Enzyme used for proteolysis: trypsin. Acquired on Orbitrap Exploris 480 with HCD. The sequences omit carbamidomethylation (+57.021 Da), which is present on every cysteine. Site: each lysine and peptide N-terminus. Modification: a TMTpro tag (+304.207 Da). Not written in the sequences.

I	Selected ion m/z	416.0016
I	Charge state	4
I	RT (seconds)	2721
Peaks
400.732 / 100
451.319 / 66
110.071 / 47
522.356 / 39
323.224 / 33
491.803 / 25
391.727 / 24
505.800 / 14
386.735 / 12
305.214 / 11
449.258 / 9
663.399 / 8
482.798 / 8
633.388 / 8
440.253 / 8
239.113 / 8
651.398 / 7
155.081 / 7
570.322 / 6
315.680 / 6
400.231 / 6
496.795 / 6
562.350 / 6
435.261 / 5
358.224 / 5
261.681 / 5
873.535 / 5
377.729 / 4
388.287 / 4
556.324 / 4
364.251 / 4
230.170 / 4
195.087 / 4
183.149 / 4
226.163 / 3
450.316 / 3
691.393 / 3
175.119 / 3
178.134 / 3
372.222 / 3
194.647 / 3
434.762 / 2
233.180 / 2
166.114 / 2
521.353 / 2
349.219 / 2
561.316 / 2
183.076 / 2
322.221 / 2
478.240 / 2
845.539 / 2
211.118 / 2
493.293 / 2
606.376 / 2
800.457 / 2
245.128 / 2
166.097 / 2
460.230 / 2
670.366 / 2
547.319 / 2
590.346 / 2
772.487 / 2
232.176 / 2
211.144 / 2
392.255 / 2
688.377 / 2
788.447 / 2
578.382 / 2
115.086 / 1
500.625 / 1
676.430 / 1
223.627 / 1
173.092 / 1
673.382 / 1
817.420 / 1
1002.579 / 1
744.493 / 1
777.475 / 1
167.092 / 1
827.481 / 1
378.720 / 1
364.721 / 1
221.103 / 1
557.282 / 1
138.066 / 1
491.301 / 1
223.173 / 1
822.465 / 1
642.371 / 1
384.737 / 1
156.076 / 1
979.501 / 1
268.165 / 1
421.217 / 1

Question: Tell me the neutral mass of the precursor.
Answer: (m/z − 1.00728) × 4 = 1659.977 Da.

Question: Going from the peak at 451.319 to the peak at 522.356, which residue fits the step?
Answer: The gap comes to 71.037. The residue that fits is alanine (A), residue mass 71.037.

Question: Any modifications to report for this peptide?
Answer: Modifications to report: none.

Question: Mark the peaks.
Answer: 451.32 (y(1)), 226.16 (y(1)++), 522.36 (y(2)), 261.68 (y(2)++), 651.40 (y(3)), 315.68 (b(3)++), 372.22 (b(4)++), 800.46 (b(5)), 400.73 (b(5)++), 449.26 (b(6)++), 505.80 (b(7)++), 570.32 (b(8)++), 633.39 (y(3)-H2O), 391.73 (b(5)-H2O++), 440.25 (b(6)-H2O++), 496.80 (b(7)-H2O++), 561.32 (b(8)-H2O++), 155.08 (internal GP), 183.15 (internal PL-CO), 211.14 (internal PL), 268.17 (internal LGP), 110.07 (imm H), 305.21 (whole tag)

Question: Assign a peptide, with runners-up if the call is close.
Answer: HTSLGPLEAK (very high, 99%)